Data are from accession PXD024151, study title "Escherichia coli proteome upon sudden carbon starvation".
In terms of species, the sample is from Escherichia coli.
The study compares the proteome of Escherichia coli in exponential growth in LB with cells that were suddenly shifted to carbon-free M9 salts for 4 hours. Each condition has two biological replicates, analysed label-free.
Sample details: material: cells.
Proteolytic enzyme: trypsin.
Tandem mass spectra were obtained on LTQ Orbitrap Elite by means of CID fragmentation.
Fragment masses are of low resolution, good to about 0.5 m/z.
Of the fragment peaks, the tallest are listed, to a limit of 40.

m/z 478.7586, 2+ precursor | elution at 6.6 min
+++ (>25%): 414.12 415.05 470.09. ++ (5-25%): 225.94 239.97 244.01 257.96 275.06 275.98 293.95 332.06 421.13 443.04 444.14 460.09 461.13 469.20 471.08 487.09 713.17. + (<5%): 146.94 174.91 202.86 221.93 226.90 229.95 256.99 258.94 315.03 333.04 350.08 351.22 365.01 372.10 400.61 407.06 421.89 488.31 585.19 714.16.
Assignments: 146.94 [y1+ +K], 470.09 [y4+ +PEP], 585.19 [y5+ +D], 421.13 [y7++ +KK], 372.10 [b3+ +DKK], 487.09 [b4+ +D], 225.94 [b2-H2O+], 244.01 [b2+ or y2+], 713.17 [b6+ or y6+], 471.08 [y4+ 13C]
Sequence: DKKDPEPK, 0.99
PTMs: none
Chemical formula: C41H69N11O15
Error: +5.4 ppm
Share of listed intensity explained: 29%
Organism: Escherichia coli
Residues whose order the peaks leave open: P5-P7